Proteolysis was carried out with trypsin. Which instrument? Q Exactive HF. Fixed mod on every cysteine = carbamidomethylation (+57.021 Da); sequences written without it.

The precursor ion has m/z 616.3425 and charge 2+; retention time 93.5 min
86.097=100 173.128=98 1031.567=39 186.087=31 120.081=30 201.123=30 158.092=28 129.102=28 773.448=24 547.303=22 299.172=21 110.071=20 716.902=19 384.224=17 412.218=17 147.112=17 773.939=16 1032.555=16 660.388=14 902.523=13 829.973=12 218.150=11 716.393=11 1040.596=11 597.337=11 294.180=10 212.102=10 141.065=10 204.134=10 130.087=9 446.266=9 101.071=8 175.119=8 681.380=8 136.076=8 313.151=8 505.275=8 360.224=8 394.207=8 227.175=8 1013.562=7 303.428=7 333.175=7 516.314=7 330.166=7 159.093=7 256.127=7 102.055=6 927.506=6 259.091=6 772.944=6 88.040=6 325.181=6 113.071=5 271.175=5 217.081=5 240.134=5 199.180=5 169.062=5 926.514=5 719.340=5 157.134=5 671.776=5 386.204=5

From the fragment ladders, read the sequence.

Precursor neutral mass is 1230.670 Da (m/z 616.3425, charge state 2+).

The y ladder begins at 19.018 (water plus a proton) and is read from the C-terminus:
y1 147.112: +128.094 = K
y2 218.150: +71.038 = A
y3 333.175: +115.025 = D
y4 446.266: +113.091 = L/I
y5 547.303: +101.037 = T
y6 660.388: +113.085 = L/I
y8 902.523: +242.135 = possibly E + L/I, or K + N (order not shown)
y9 1031.567: +129.044 = E
From the final y ion to the full peptide (MH+): 200.11 = possibly L/I + S, or T + V (order not shown)

Beginning at a proton (1.007), read the b ions from the N-terminus:
b2 201.123: +200.116 = possibly L/I + S, or T + V (order not shown)
b3 330.166: +129.043 = E

Together the steps give [gap 200.116]E[gap 242.135]LTLDAK, with each open stretch written as its mass. Each L may be isoleucine.

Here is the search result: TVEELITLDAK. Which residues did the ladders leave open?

200.116 = TV (calculated 200.116)
242.135 = EL (calculated 242.127)
Calculated mass 1230.671 Da; observed 1230.670 Da.

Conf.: 99%
Annotation: L/I immonium at 86.097, D immonium at 88.040, E immonium at 102.055, y1-H2O at 129.102, y1-NH3 at 130.087, y1 at 147.112, a2 at 173.128, int(LI-CO) at 199.180, b2 at 201.123, y2 at 218.150, int(LI) at 227.175, int(EE) at 259.091, b3 at 330.166, y3 at 333.175, y4 at 446.266, y5 at 547.303, y6 at 660.388, y8 at 902.523, y9-H2O at 1013.562, y9 at 1031.567